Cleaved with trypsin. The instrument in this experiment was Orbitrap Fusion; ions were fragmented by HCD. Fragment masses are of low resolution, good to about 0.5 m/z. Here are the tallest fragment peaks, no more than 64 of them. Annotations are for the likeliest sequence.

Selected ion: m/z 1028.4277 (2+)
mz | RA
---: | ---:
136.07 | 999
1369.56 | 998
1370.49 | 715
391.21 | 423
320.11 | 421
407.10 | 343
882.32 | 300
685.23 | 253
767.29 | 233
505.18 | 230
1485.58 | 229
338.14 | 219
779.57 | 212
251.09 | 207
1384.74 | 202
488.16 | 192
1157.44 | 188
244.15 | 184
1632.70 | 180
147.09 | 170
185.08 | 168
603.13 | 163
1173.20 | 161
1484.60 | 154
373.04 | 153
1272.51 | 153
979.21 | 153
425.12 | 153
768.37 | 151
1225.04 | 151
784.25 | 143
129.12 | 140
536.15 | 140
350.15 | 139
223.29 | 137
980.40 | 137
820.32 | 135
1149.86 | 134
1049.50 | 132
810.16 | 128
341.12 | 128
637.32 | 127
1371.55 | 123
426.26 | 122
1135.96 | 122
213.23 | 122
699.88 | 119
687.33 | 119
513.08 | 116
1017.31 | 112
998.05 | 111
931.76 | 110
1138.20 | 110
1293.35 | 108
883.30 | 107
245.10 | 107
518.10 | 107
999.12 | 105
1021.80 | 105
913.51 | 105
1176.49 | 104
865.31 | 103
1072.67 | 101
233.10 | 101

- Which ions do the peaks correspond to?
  {"391.21": "y3 +PFK", "505.18": "y4 +N", "767.29": "y6 +MM", "882.32": "y7 +D", "1157.44": "y9 +QF", "1272.51": "y10 +D", "1369.56": "y11 +P", "685.23": "y11^2+", "1484.60": "y12 +D", "338.14": "b3 +SSY", "425.12": "b4 +S", "687.33": "b6 +FD", "784.25": "b7 +P", "129.12": "y1-18", "488.16": "y4-17", "865.31": "y7-17", "320.11": "b3-18", "407.10": "b4-18", "147.09": "y1 or a2", "136.07": "imm. Y", "883.30": "y7 M+1", "1370.49": "y11 M+1"}

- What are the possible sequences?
  SSYSFDPDQFDMMNPFK
Conf.: 0.98
Runners-up: none

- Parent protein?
  Transforming acidic coiled-coil-containing protein 3 (tacc3, Q9PTG8), residues 318 to 334; number of other genes with the same peptide: 1.

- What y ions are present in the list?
  y3, y4, y6, y7, y9, y10, y11 and y12.

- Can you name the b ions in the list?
  b3, b4, b6 and b7.

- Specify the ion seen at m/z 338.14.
  The ion b3 accounts for m/z 338.14: the first 3 residues (SSY), charge 1+.